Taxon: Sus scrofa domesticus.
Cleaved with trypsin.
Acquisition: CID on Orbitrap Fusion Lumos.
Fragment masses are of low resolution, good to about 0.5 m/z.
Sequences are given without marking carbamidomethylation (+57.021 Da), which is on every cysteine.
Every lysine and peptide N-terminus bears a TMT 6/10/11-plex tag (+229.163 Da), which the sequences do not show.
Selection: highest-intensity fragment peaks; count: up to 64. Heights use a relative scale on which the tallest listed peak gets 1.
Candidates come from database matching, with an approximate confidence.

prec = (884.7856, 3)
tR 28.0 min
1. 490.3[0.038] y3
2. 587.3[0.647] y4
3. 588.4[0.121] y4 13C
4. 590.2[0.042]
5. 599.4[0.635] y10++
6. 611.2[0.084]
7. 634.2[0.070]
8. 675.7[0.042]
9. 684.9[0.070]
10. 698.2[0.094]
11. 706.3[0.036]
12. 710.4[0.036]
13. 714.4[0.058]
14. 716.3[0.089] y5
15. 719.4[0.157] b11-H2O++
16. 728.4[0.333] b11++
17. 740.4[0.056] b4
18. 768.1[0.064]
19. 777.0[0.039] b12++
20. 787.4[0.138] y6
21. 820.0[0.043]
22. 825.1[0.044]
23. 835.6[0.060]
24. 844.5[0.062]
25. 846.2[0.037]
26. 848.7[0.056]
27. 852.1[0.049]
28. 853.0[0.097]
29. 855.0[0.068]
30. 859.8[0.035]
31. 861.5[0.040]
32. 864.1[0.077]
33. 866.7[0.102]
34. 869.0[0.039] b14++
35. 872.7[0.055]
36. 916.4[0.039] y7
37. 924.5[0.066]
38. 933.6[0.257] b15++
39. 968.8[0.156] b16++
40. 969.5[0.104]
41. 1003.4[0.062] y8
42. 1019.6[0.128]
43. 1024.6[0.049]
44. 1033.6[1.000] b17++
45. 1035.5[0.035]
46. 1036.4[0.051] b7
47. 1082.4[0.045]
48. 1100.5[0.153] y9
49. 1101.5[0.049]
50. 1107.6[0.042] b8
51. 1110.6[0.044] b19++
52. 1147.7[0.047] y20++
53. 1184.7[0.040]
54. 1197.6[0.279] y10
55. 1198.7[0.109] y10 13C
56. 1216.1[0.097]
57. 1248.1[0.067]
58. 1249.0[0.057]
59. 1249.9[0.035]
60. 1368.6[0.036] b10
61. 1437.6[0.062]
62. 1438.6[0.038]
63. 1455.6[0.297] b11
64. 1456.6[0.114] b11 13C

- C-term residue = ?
  Lysine (K).

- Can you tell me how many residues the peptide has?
  Length: 21 residues.

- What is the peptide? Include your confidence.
  ERPQPAQACTSPPSEAEPGGK (very high)